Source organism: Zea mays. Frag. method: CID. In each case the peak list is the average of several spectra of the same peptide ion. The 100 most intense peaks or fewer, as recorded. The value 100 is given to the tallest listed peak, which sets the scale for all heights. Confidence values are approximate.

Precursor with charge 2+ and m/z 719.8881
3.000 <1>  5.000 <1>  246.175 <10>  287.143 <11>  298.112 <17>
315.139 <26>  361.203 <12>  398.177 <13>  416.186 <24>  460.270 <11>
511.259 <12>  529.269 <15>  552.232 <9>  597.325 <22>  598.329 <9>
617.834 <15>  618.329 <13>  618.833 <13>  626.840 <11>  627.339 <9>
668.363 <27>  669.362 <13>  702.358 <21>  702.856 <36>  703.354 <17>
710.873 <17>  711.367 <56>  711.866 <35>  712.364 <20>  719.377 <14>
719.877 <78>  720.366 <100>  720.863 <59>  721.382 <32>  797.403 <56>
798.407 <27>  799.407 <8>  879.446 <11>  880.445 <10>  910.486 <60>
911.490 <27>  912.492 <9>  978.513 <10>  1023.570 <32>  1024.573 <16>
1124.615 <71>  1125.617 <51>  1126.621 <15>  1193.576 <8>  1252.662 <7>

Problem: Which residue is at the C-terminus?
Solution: Lysine, i.e. K.

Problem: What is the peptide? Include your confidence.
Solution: WQTLIEAHVDVK
Confidence in the match: secure

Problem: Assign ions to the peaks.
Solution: y2+ +VK at 246.175, y3+ +D at 361.203, y4+ +V at 460.270, y5+ +H at 597.325, y6+ +A at 668.363, y7+ +E at 797.403, y8+ +I at 910.486, y9+ +L at 1023.570, y10+ +T at 1124.615, y11+ +Q at 1252.662, y11++ at 626.840, b2+ +WQ at 315.139, b3+ +T at 416.186, b4+ +L at 529.269, b10+ at 1193.576, y11-H2O++ at 617.834, b2-NH3+ at 298.112, b3-H2O+ at 398.177, b4-H2O+ at 511.259, a2+ at 287.143, parent-H2O++ at 710.873, parent-NH3++ at 711.367, parent++ at 719.877, y5+ M+1 at 598.329, y11-H2O++ M+1 at 618.329, y11-H2O++ M+2 at 618.833, y11++ M+1 at 627.339, y6+ M+1 at 669.362, parent-NH3++ M+1 at 711.866, parent-NH3++ M+2 at 712.364, parent++ M+1 at 720.366, parent++ M+2 at 720.863, y7+ M+1 at 798.407, y7+ M+2 at 799.407, y8+ M+1 at 911.490, y8+ M+2 at 912.492, y9+ M+1 at 1024.573, y10+ M+1 at 1125.617, y10+ M+2 at 1126.621

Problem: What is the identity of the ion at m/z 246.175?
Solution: m/z 246.175 corresponds to y2+, i.e. the last 2 residues (VK), charge 1+.